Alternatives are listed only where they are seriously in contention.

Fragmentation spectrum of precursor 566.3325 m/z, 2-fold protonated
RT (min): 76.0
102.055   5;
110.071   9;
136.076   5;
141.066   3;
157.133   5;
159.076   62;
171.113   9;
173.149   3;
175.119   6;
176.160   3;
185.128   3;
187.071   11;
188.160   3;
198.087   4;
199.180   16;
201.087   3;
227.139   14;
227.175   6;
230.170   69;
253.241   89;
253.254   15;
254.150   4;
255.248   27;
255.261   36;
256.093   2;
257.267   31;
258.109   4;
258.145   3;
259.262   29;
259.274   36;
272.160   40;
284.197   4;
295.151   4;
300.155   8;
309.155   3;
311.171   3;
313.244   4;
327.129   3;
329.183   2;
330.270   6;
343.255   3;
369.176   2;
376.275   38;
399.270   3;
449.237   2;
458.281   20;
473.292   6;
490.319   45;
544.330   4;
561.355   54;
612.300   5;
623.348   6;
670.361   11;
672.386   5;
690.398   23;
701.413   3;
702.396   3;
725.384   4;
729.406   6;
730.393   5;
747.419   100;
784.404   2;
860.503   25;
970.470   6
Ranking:
- SALLGEANK[TMT6plex], probability 0.99
Modifications: a TMT 6/10/11-plex tag on K9
Calculated monoisotopic mass: 1130.6498 Da
Precursor mass error: +0.5 ppm
Cleavages seen: 7 of 8
Protein: Long-chain-acyl-CoA dehydrogenase (MGAL_10B011038, A0A8B6FHR5)
Measured neutral mass: 1130.650 Da
Residues the ladder does not order: S1-A2
Assignments: 102.055 Imm-E; 141.066 b2-H2O; 157.133 internal-AL-CO; 159.076 b2; 171.113 internal-LG; 185.128 internal-AL; 187.071 internal-GE; 199.180 internal-LL-CO; 201.087 internal-EA; 227.175 internal-LL; 230.170 cleaved tag; 254.150 b3-H2O; 258.109 internal-GEA; 272.160 b3; 284.197 internal-LLG; 300.155 internal-LGE; 376.275 y1; 473.292 y2-NH3; 490.319 y2; 544.330 y3-NH3; 561.355 y3; 672.386 y4-H2O; 690.398 y4; 729.406 y5-H2O; 730.393 y5-NH3; 747.419 y5; 860.503 y6

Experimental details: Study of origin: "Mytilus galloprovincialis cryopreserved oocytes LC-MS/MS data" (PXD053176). This one is from Mytilus galloprovincialis. Experimental condition: material: oocytes; multiplexed conditions: seawater control, DMSO 1.5 M, ethylene glycol 1.5 M, each cryoprotectant with flash freezing or monitored slow freezing; fraction: 2. The enzyme used for digestion was trypsin. MS used: LTQ Orbitrap Elite.